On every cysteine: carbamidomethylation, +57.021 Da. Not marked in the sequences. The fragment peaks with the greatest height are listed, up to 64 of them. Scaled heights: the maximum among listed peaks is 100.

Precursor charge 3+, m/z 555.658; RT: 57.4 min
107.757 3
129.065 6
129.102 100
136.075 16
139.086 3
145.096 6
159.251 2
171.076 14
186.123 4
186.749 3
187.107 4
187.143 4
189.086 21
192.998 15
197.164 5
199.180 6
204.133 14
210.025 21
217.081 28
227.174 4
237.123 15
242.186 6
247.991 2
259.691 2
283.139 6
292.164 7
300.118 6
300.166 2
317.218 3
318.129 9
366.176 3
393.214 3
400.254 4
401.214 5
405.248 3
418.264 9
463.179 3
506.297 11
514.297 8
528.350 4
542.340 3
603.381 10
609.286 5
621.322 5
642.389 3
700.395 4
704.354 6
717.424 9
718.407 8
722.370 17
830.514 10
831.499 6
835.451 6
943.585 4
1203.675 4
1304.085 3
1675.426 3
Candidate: unknown

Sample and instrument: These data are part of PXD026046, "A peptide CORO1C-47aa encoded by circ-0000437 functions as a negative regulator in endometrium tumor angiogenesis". The sample originates from Homo sapiens. Proteins bound to the tagged peptide were pulled down from two endometrial cancer cell lines with anti-HA antibody and compared with IgG control pull-downs to find interaction partners. Sample conditions: strain: HEC-1-B; material: cells; treatment: IgG control immunoprecipitation. Protein cleavage by trypsin. Acquisition: HCD on LTQ Orbitrap Elite.